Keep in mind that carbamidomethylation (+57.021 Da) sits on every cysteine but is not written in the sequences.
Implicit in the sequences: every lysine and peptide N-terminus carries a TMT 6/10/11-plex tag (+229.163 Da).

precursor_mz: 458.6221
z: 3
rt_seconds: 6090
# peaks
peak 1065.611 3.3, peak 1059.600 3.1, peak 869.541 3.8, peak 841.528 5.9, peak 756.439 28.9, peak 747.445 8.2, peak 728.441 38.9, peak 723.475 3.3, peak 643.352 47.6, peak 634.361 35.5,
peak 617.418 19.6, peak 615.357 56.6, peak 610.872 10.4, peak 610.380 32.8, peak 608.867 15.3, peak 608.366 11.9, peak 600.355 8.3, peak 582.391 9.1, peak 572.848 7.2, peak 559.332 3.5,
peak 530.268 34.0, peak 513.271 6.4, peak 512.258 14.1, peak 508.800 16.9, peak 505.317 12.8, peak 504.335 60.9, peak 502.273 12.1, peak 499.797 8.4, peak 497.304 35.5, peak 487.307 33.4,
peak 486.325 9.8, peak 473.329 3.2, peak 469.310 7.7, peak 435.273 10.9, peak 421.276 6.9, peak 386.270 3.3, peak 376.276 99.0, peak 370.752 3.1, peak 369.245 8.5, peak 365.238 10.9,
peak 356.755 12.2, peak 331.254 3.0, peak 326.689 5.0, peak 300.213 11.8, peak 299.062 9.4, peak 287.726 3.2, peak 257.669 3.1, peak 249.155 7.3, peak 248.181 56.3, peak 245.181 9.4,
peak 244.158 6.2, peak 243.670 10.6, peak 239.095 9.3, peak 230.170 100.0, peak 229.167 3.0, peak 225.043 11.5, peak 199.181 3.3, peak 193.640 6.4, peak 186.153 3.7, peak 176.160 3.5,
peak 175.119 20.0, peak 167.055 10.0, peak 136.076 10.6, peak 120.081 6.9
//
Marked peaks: 376.28 y1 +K | 505.32 y2 +E | 634.36 y3 +E | 747.45 y4 +L | 386.27 b1 +R | 193.64 b1^2+ | 257.67 b2^2+ +Q | 370.75 b4^2+ +LL | 869.54 b5 +E | 435.27 b5^2+ | 499.80 b6^2+ +E | 487.31 y2-H2O | 244.16 y2-H2O^2+ | 497.30 b2-NH3 | 249.16 b2-NH3^2+ | 723.48 b4-NH3 | 230.17 tag ion
Rank 1: RQLLEEK (uncertain); RQLIEEK (uncertain)
Observed mass: 1372.844 Da

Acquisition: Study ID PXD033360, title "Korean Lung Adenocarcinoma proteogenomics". Species sampled: Homo sapiens. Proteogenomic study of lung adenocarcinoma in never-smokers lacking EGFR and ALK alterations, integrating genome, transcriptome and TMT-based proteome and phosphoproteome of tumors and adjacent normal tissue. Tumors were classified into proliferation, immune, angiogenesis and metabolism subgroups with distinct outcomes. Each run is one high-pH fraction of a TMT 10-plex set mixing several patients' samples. The sample: material: lung tissue; clinical group: never-smoker lung adenocarcinoma without EGFR or ALK alteration; extract: tryptic peptides, high-pH reversed-phase fraction, global proteome; fraction: 23. enzyme=trypsin. Fragmentation by HCD; spectra measured on Q Exactive.